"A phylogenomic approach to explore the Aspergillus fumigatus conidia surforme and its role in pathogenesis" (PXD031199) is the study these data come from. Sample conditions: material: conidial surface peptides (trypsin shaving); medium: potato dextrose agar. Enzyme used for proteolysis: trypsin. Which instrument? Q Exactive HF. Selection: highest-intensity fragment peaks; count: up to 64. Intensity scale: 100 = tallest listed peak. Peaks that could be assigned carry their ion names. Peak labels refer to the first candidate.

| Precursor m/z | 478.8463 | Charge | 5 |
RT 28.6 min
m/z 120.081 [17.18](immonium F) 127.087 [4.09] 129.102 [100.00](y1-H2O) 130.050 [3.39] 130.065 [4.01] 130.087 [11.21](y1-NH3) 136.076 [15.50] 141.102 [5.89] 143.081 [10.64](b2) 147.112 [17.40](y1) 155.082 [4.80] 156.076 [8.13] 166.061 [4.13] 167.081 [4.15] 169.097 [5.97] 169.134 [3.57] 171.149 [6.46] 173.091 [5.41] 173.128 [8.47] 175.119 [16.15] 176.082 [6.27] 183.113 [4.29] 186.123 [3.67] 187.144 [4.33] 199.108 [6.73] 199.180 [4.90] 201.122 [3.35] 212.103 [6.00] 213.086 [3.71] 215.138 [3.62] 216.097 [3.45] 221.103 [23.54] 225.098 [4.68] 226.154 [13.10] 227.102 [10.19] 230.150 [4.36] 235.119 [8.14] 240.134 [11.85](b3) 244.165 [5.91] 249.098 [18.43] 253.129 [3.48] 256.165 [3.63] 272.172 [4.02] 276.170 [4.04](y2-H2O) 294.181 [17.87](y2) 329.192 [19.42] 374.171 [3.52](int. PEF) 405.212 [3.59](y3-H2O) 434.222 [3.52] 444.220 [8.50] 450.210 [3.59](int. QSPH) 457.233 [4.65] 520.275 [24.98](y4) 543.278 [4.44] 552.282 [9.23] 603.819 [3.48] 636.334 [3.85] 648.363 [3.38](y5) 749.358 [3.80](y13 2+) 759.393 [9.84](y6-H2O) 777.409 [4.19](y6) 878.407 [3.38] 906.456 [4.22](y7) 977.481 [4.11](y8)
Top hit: AAPKVNQSPHSQPAAEEKPEFK (90%)
Mods: none; Formula: C105H164N30O34; Monoisotopic mass: 2389.2026 Da; Precursor mass error: -3.1 ppm; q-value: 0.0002; Measured neutral mass: 2389.195 Da